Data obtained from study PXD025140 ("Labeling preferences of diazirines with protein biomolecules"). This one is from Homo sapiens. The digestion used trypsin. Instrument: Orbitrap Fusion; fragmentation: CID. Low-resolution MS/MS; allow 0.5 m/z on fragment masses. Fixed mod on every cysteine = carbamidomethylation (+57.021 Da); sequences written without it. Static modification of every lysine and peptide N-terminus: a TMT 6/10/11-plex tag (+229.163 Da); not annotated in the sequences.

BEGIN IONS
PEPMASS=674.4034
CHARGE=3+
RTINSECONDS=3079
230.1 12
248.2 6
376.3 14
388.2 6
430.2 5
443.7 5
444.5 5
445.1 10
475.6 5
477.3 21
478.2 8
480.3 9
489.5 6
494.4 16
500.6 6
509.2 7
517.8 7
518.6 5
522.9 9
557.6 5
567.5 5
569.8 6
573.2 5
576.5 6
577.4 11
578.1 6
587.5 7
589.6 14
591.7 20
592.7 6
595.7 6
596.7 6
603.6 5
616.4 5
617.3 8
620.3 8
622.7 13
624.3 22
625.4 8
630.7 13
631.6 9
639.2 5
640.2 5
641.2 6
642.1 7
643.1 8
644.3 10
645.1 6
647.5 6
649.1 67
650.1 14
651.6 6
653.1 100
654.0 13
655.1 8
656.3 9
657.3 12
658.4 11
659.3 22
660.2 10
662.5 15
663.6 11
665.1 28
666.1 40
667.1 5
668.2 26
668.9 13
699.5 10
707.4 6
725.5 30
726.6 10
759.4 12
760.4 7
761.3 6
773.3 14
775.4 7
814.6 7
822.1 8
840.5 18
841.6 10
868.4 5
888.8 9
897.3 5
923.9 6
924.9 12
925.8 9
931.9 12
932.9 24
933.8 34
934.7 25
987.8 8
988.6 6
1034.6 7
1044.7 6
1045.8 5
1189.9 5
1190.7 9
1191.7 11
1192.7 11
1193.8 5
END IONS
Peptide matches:
* KSTLVGHDTFTK 99%
Modifications: only the fixed ones | Mass error: -2.1 ppm | Share of listed intensity explained: 29% | Bonds covered: 9 of 11 | Species: Streptomyces avidinii | Precursor neutral mass: 2020.188 Da | Peptide ends: one end was not made by the enzyme | Residues the ladder does not order: S2-L4
Ion assignments:
376.3: y1+ +K
477.3: y2+ +T
624.3: y3+ +F
725.5: y4+ +T
840.5: y5+ +D
489.5: y6++ +H
1034.6: y7+ +G
517.8: y7++
567.5: y8++ +V
587.5: b1+ +K
987.8: b5+
494.4: b5++
1044.7: b6+ +G
522.9: b6++
591.7: b7++ +H
649.1: b8++ +D
699.5: b9++ +T
773.3: b10++ +F
480.3: y6-H2O++
478.2: y2+ isotope
625.4: y3+ isotope
726.6: y4+ isotope
841.6: y5+ isotope
988.6: b5+ isotope
1045.8: b6+ isotope